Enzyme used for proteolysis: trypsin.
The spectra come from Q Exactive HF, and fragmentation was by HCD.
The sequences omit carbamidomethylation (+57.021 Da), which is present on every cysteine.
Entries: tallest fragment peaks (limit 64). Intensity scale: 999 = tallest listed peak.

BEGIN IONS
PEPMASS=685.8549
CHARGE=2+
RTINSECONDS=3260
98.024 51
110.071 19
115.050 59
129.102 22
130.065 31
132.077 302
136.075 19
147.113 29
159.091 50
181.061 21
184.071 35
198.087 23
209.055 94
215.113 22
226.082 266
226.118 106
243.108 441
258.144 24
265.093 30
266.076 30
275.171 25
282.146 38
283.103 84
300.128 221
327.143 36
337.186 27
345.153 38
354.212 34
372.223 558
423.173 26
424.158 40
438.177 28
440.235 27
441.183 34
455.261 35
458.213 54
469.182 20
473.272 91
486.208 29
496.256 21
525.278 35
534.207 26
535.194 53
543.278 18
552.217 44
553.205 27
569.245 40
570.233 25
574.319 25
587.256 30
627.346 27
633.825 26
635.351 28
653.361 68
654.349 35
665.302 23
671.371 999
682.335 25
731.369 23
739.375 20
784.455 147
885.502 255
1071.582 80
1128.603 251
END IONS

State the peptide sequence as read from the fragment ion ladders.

Precursor m/z 685.8549 at 2+ works out to 1369.695 Da neutral mass.

For the y series, read from the C-terminus and start from water plus a proton (19.018):
y1 147.113: +128.095 = K
y2 275.171: +128.058 = Q
y3 372.223: +97.052 = P
y4 473.272: +101.049 = T
y5 574.319: +101.047 = T
y6 671.371: +97.052 = P
y7 784.455: +113.084 = L/I
y8 885.502: +101.047 = T
y9 1071.582: +186.080 = W
y10 1128.603: +57.021 = G
Step from the final y ion to the whole peptide (MH+): 242.10 = possibly N + Q (order not shown)

b ions: N-terminus first, starting mass one proton (1.007):
b2 243.108: +242.101 = possibly N + Q (order not shown)
b3 300.128: +57.020 = G
b4 486.208: +186.080 = W
b5 587.256: +101.048 = T

What the steps support is <gap 242.101>GWTLPTTPQK; they leave the rest open. L is written for L/I.

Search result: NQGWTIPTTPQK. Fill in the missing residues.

NQ accounts for the 242.101 gap (calc. 242.102).
The whole peptide comes to 1369.699 Da, against 1369.695 measured.

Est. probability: 0.99
Ion assignments: [(129.102, "y1-H2O"), (147.113, "y1"), (159.091, "Imm-W"), (215.113, "a2"), (226.082, "b2-NH3"), (226.118, "internal PQ"), (243.108, "b2"), (258.144, "y2-NH3"), (275.171, "y2"), (283.103, "b3-NH3"), (300.128, "b3"), (327.143, "internal GWT-H2O"), (345.153, "internal GWT"), (354.212, "y3-H2O"), (372.223, "y3"), (455.261, "y4-H2O"), (458.213, "a4"), (469.182, "b4-NH3"), (473.272, "y4"), (486.208, "b4"), (569.245, "b5-H2O"), (570.233, "b5-NH3"), (574.319, "y5"), (587.256, "b5"), (653.361, "y6-H2O"), (654.349, "y6-NH3"), (671.371, "y6"), (682.335, "b6-H2O"), (784.455, "y7"), (885.502, "y8"), (1071.582, "y9"), (1128.603, "y10")]